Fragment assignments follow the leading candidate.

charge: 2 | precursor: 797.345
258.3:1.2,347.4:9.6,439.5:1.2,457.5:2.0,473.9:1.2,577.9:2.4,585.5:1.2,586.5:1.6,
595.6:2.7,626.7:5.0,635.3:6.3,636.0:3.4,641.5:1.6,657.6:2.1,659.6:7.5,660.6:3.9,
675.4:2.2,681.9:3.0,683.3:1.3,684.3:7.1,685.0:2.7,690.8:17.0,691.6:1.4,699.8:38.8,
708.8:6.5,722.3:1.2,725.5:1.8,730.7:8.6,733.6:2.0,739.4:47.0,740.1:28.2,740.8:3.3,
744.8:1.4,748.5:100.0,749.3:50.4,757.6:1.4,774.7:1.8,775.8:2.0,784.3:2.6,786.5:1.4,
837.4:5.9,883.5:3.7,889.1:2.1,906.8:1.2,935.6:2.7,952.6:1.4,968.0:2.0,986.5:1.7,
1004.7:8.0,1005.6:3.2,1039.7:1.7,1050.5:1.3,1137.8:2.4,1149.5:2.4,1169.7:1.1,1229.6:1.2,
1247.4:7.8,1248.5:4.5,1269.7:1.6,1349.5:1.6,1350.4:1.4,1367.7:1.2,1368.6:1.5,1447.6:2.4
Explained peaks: y3 347.4, y6 659.6, y6 isotope 660.6, y12^2 684.3, precursor-H3PO4^2 748.5, b8-H3PO4 837.4, y8 883.5, b8 935.6, y9-H3PO4 952.6, y10-H3PO4 1039.7, b11-H3PO4 1149.5, y12-H3PO4 1269.7, b13 1447.6
Match: LITESS[Phospho]GS[Phospho]PSKAEK
Confidence in the match: 80%
Could also be: LITES[Phospho]SGS[Phospho]PSKAEK (10%)
Protein match: Exocyst complex component SEC5A (SEC5A, Q8S3U9) | Location: 203-216 | Species: Arabidopsis thaliana

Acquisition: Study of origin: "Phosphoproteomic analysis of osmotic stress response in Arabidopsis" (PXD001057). The sample was prepared from Arabidopsis thaliana. Sample conditions: strain: Columbia-0; genotype: wild type; time: 10 d growth, 5 min treatment; medium: modified Murashige and Skoog liquid medium with 1% sucrose; extract: soluble fraction, phosphopeptides enriched by TiO2; fraction: SCX fraction 6. For these measurements the instrument was LTQ Orbitrap. Expect fragment mass errors of up to 0.5 m/z.